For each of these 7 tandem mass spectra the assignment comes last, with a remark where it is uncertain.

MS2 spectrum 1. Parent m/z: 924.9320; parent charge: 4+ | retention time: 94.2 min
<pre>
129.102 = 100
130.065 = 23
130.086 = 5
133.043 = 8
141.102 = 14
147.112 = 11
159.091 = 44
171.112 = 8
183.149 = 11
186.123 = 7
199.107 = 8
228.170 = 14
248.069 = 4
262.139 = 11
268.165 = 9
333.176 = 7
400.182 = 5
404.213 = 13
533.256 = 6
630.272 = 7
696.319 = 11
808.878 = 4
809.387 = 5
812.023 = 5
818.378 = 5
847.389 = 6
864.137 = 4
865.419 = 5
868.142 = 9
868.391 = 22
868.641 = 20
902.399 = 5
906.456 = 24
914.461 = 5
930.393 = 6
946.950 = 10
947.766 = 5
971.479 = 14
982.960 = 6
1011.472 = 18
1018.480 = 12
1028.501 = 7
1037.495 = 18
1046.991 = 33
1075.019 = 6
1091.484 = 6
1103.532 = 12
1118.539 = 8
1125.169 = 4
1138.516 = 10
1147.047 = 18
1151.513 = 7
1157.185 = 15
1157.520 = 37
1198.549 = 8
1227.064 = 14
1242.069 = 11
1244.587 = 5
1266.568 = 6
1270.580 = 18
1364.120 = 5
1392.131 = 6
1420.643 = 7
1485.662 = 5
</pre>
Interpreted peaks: 147.112 [y1 +K], 262.139 [y2 +D], 333.176 [y3 +A], 404.213 [y4 +A], 533.256 [y5 +E], 696.319 [y6 +Y], 906.456 [y8 +PI], 1037.495 [y9 +M], 1266.568 [y11 +ND], 808.878 [y13 2+ +RH[Carbamidomethyl]], 865.419 [y14 2+ +I], 946.950 [y15 2+ +Y], 1011.472 [y16 2+ +E], 1046.991 [y17 2+ +A], 1103.532 [y18 2+ +L], 1147.047 [y19 2+ +S], 1227.064 [y20 2+ +C[Carbamidomethyl]], 818.378 [y20 3+], 1270.580 [y21 2+ +S], 847.389 [y21 3+], 1392.131 [y23 2+ +GW], 1420.643 [y24 2+ +G], 1157.185 [y30 3+], 868.142 [y30 4+], 228.170 [b2 +KV], 914.461 [b9], 971.479 [b10 +G], 1244.587 [b12 +WS], 129.102 [y1-H2O], 130.086 [y1-NH3], 171.112 [internal-PT-CO], 199.107 [internal-PT], 248.069 [internal-SC[Carbamidomethyl]], 400.182 [internal-PTSN], 630.272 [internal-PTSNTE], 133.043 [C(cam) immonium], 159.091 [W immonium], 809.387 [y13 2+ isotope], 868.391 [y30 4+ isotope], 868.641 [y30 4+ 2nd isotope], 1157.520 [y30 3+ isotope]
Sequence: KVPTSNTEGGWSC[Carbamidomethyl]SLAEYIRH[Carbamidomethyl]NDMPIYEAADK [more likely than not]

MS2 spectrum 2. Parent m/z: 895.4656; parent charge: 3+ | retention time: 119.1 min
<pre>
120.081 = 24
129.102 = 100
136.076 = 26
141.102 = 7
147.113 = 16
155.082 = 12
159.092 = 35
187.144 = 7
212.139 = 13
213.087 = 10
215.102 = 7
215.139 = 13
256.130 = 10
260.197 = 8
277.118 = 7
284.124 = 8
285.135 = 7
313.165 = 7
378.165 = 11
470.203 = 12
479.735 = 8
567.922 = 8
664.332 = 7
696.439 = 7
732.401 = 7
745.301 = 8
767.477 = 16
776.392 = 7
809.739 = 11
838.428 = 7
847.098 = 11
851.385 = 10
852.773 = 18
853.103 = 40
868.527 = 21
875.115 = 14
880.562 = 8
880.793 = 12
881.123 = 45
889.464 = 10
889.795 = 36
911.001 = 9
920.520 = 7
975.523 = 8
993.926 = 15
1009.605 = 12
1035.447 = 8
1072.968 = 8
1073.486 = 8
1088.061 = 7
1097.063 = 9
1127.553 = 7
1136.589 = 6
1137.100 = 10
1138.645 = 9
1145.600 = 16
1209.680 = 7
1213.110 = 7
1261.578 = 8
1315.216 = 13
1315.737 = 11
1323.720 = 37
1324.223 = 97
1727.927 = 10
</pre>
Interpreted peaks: 147.113 [y1 +K], 260.197 [y2 +L], 920.520 [y8], 1073.486 [y9 +D[Cation:Ca]], 1261.578 [y11 +ST], 696.439 [b6], 767.477 [b7 +A], 880.562 [b8 +L], 1009.605 [b9 +E], 1138.645 [b10 +E], 1209.680 [b11 +A], 1213.110 [b22 2+], 129.102 [y1-H2O], 215.139 [a2], 889.464 [prec-H2O 3+], 889.795 [prec-NH3 3+], 136.076 [Y immonium]
Sequence: EIARLLALEEATLSTDLQQGYALK with a calcium ion in place of two protons (+37.947 Da) (unlocalised) [about even]

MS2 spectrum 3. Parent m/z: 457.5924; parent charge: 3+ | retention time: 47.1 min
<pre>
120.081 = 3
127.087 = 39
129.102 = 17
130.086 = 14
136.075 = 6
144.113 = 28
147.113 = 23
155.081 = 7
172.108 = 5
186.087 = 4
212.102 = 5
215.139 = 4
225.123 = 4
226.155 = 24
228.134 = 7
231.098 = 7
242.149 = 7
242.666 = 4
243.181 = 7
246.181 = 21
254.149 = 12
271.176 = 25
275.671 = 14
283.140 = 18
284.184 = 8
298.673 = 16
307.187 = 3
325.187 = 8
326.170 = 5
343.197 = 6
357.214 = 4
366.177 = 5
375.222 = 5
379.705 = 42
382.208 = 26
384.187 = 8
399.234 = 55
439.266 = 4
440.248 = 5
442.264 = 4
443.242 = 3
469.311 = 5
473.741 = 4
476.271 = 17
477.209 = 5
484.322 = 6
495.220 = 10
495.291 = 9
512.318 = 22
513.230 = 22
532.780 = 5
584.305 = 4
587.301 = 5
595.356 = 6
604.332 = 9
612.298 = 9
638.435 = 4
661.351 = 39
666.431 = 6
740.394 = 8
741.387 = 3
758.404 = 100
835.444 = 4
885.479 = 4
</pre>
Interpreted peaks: 147.113 [y1 +K], 246.181 [y2 +V], 375.222 [y3 +E], 476.271 [y4 +T], 604.332 [y5 +Q], 661.351 [y6 +G], 758.404 [y7 +P], 379.705 [y7 2+], 172.108 [b1 +[Carbamyl]-K], 271.176 [b2 +V], 399.234 [b3 +Q], 512.318 [b4 +L], 307.187 [b5 2+ +T], 129.102 [y1-H2O], 130.086 [y1-NH3], 357.214 [y3-H2O], 587.301 [y5-NH3], 740.394 [y7-H2O], 254.149 [b2-NH3], 127.087 [b2-H2O 2+], 382.208 [b3-NH3], 495.291 [b4-NH3], 595.356 [b5-H2O], 298.673 [b5-NH3 2+], 144.113 [a1], 243.181 [a2], 484.322 [a4], 155.081 [internal-PG], 186.087 [internal-GQ], 215.139 [internal-LT], 228.134 [internal-VQ], 231.098 [internal-TE], 242.149 [internal-QL], 283.140 [internal-PGQ], 325.187 [internal-QLT-H2O], 343.197 [internal-QLT], 384.187 [internal-TPGQ], 440.248 [internal-QLTP], 442.264 [internal-VQLT], 513.230 [internal-PGQTE], 612.298 [internal-PGQTEV]
Sequence: [Carbamyl]-KVQLTPGQTEVK [highly likely]
Calculated monoisotopic mass: 1369.7565 Da | Error: -0.8 ppm | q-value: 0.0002

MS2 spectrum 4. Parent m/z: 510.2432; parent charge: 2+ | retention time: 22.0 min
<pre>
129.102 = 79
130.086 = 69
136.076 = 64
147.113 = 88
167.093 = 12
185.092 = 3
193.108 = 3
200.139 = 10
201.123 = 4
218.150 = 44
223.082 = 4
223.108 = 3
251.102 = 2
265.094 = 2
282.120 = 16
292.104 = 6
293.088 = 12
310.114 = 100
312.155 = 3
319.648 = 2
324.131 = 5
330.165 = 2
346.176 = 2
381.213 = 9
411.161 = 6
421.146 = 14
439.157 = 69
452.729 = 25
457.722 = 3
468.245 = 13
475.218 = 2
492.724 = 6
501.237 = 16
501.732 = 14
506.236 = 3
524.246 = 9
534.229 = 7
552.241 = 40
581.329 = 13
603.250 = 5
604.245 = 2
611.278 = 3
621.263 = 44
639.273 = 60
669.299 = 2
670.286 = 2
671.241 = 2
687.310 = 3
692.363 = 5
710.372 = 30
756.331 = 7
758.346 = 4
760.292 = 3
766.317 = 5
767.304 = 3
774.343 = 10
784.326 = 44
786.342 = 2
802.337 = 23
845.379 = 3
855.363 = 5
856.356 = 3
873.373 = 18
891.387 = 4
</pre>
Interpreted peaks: 147.113 [y1 +K], 218.150 [y2 +A], 381.213 [y3 +Y], 468.245 [y4 +S], 581.329 [y5 +I], 710.372 [y6 +E], 452.729 [y7 2+ +H[Carbamidomethyl]], 310.114 [b2 +DH[Carbamidomethyl]], 439.157 [b3 +E], 552.241 [b4 +I], 639.273 [b5 +S], 802.337 [b6 +Y], 873.373 [b7 +A], 129.102 [y1-H2O], 130.086 [y1-NH3], 200.139 [y2-H2O], 201.123 [y2-NH3], 692.363 [y6-H2O], 292.104 [b2-H2O], 421.146 [b3-H2O], 534.229 [b4-H2O], 621.263 [b5-H2O], 784.326 [b6-H2O], 855.363 [b7-H2O], 282.120 [a2], 411.161 [a3], 524.246 [a4], 611.278 [a5], 774.343 [a6], 845.379 [a7], 501.237 [prec-H2O 2+], 501.732 [prec-NH3 2+], 223.108 [internal-SY-CO], 251.102 [internal-SY], 312.155 [internal-EIS-H2O], 324.131 [internal-H[Carbamidomethyl]E], 330.165 [internal-EIS], 136.076 [Y immonium]
Sequence: DH[Carbamidomethyl]EISYAK [more likely than not] or [Carbamidomethyl]-DHEISYAK [less likely]
Same sequence; the site is what is uncertain.

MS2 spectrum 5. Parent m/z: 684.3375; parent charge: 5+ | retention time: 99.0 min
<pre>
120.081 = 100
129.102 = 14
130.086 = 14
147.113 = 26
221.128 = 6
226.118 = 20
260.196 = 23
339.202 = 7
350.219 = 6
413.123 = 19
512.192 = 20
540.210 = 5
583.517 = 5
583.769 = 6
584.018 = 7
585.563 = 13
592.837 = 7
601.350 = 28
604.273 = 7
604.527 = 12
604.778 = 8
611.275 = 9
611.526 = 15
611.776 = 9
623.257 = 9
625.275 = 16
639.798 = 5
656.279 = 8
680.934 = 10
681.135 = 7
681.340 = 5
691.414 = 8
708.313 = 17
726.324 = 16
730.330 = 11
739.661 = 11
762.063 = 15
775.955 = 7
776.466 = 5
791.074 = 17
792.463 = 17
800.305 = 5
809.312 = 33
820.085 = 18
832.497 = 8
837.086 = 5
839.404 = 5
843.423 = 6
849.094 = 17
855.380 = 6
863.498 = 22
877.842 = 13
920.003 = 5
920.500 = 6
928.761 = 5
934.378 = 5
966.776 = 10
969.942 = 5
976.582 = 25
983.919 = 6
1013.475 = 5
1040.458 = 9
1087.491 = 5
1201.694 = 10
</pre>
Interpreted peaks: 147.113 [y1 +K], 260.196 [y2 +I], 691.414 [y6], 792.463 [y7 +T], 863.498 [y8 +A], 976.582 [y9 +L], 1201.694 [y11 +PQ], 601.350 [y11 2+], 775.955 [y14 2+ +VLH], 832.497 [y15 2+ +L], 762.063 [y21 3+], 791.074 [y22 3+ +S], 820.085 [y23 3+ +S], 849.094 [y24 3+ +S], 413.123 [b3 +DC[Carbamidomethyl]H], 512.192 [b4 +V], 625.275 [b5 +L], 726.324 [b6 +T], 809.312 [b15 2+], 877.842 [b16 2+ +H], 585.563 [b16 3+], 934.378 [b17 2+ +L], 623.257 [b17 3+], 983.919 [b18 2+ +V], 656.279 [b18 3+], 1040.458 [b19 2+ +L], 739.661 [b20 3+ +H], 928.761 [b26 3+], 966.776 [b27 3+ +N], 129.102 [y1-H2O], 130.086 [y1-NH3], 592.837 [y11-NH3 2+], 708.313 [b6-H2O], 855.380 [b7-H2O], 800.305 [b15-H2O 2+], 680.934 [prec-NH3 5+], 226.118 [internal-PQ], 339.202 [internal-PQL], 350.219 [internal-HVL], 120.081 [F immonium], 681.135 [prec-NH3 5+ isotope], 681.340 [prec-NH3 5+ 2nd isotope]
Sequence: DC[Carbamidomethyl]HVLTFSSSGSVSDHLVLHPQLATGNFIIK, carrying a calcium ion in place of two protons (+37.947 Da) at an undetermined site [highly likely]

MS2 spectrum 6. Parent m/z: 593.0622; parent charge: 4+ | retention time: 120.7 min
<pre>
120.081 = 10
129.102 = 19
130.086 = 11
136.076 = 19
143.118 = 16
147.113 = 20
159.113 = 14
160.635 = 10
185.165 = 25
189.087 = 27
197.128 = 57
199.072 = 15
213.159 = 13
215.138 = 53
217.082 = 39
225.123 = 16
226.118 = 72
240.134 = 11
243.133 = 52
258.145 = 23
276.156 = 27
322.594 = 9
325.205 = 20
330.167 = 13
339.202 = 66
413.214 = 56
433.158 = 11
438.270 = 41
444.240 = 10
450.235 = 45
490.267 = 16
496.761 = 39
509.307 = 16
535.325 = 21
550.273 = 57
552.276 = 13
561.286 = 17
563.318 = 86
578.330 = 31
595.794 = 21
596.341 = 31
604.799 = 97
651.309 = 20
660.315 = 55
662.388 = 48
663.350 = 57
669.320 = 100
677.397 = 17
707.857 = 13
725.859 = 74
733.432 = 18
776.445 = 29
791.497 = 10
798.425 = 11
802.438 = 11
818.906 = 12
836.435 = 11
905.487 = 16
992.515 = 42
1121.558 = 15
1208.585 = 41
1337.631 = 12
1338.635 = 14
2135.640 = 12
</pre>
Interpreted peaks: 147.113 [y1 +K], 276.156 [y2 +E], 413.214 [y3 +H], 550.273 [y4 +H], 776.445 [y6 +IL], 905.487 [y7 +E], 992.515 [y8 +S], 496.761 [y8 2+], 1121.558 [y9 +E], 561.286 [y9 2+], 1208.585 [y10 +S], 604.799 [y10 2+], 1337.631 [y11 +E], 669.320 [y11 2+], 725.859 [y12 2+ +I], 818.906 [y14 2+ +SV], 225.123 [b2 +[Glu->pyro-Glu]-EL], 450.235 [b4 +PQ], 563.318 [b5 +L], 662.388 [b6 +V], 129.102 [y1-H2O], 130.086 [y1-NH3], 258.145 [y2-H2O], 444.240 [y7-H2O 2+], 552.276 [y9-H2O 2+], 595.794 [y10-H2O 2+], 660.315 [y11-H2O 2+], 802.438 [b8-H2O], 197.128 [a2], 535.325 [a5], 185.165 [internal-LV-CO], 189.087 [internal-ES-CO], 199.072 [internal-ES-H2O], 213.159 [internal-LV], 215.138 [internal-IE-CO], 217.082 [internal-ES], 226.118 [internal-PQ], 243.133 [internal-IE], 330.167 [internal-IES], 339.202 [internal-LPQ], 433.158 [internal-ESES], 438.270 [internal-PQLV], 509.307 [internal-PQLVA], 596.341 [internal-PQLVAS], 1338.635 [y11 isotope]
Sequence: [Glu->pyro-Glu]-ELPQLVASVIESESEILHHEK [about even]

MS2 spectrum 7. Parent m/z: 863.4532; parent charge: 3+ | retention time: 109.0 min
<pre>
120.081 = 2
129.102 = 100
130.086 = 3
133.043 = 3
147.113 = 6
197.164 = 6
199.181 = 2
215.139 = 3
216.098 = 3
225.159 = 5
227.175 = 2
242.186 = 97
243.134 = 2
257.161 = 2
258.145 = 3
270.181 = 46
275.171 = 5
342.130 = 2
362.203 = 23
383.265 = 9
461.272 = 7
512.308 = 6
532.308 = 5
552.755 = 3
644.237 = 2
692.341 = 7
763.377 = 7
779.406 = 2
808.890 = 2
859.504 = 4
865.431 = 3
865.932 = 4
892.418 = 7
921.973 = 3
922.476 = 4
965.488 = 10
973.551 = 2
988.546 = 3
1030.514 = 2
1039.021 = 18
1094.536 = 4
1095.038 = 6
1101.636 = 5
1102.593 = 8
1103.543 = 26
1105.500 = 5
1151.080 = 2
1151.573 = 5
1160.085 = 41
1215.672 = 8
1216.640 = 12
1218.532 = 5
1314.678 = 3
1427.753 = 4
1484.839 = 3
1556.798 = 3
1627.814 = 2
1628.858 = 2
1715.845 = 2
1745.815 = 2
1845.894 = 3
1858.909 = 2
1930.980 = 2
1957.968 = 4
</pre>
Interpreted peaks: 147.113 [y1 +K], 275.171 [y2 +Q], 362.203 [y3 +S], 461.272 [y4 +V], 532.308 [y5 +A], 692.341 [y6 +C[Carbamidomethyl]], 763.377 [y7 +A], 892.418 [y8 +E], 552.755 [y10 2+ +PD], 1218.532 [y11 +N], 808.890 [y14 2+ +RLE], 865.431 [y15 2+ +L], 921.973 [y16 2+ +L], 965.488 [y17 2+ +S], 1039.021 [y18 2+ +F], 1103.543 [y19 2+ +E], 1160.085 [y20 2+ +I], 270.181 [b2 +[Carbamidomethyl]-VL], 383.265 [b3 +I], 512.308 [b4 +E], 1484.839 [b12], 130.086 [y1-NH3], 257.161 [y2-H2O], 258.145 [y2-NH3], 1030.514 [y18-NH3 2+], 1094.536 [y19-H2O 2+], 1095.038 [y19-NH3 2+], 1151.080 [y20-H2O 2+], 1151.573 [y20-NH3 2+], 129.102 [a1], 242.186 [a2], 199.181 [internal-LI-CO], 215.139 [internal-IE-CO], 216.098 [internal-SQ], 227.175 [internal-LI], 243.134 [internal-IE], 342.130 [internal-PDE], 644.237 [internal-PDEAC[Carbamidomethyl]A], 120.081 [F immonium], 133.043 [C(cam) immonium], 865.932 [y15 2+ isotope], 922.476 [y16 2+ isotope]
Sequence: [Carbamidomethyl]-VLIEFSLLRLENPDEAC[Carbamidomethyl]AVSQK [more likely than not]

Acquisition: Enzyme used for proteolysis: trypsin. MS instrument: Orbitrap Exploris 480 | fragmentation: HCD.